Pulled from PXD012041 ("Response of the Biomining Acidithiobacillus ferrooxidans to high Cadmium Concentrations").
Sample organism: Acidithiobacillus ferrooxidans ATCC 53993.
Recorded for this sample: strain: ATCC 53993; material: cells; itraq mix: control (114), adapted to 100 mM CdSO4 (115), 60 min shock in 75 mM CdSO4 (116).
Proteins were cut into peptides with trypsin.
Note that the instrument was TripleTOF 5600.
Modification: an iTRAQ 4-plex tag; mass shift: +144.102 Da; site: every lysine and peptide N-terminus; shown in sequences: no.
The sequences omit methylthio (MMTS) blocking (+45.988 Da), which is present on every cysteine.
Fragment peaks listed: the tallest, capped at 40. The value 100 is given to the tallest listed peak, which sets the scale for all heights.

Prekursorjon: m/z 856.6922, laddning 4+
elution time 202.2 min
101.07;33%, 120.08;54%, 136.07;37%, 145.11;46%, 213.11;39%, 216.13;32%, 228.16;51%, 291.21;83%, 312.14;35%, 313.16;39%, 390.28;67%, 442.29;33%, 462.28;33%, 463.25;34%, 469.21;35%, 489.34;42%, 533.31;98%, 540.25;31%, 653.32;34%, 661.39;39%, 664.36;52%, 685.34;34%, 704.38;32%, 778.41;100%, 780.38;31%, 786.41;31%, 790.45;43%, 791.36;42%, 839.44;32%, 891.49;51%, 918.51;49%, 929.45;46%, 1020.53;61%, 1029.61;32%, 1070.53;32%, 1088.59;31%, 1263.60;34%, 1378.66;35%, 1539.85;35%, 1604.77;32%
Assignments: 291.21 is y1; 390.28 is y2; 489.34 is y3; 661.39 is y5; 790.45 is y6; 918.51 is y7; 1088.59 is y9; 462.28 is b3; 533.31 is b4; 664.36 is b5; 778.41 is b6; 891.49 is b7; 1020.53 is b8; 1263.60 is b10; 1604.77 is b14; 101.07 is immonium Q; 120.08 is immonium F; 145.11 is intact tag
First choice: FGLAMNLEQDNVGAVVLGEFSGLQEGDVVK
Certainty: high, 99%
Molecular formula: C146[13C]6H243N37[15N]2O48S | Monoisotopic mass: 3422.7635 Da | Explained intensity: 55% | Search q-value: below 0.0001 | Order not shown by the fragments: F1-L3, Q9-D10, N11-A14, V15-S21, G22-L23, G26-D27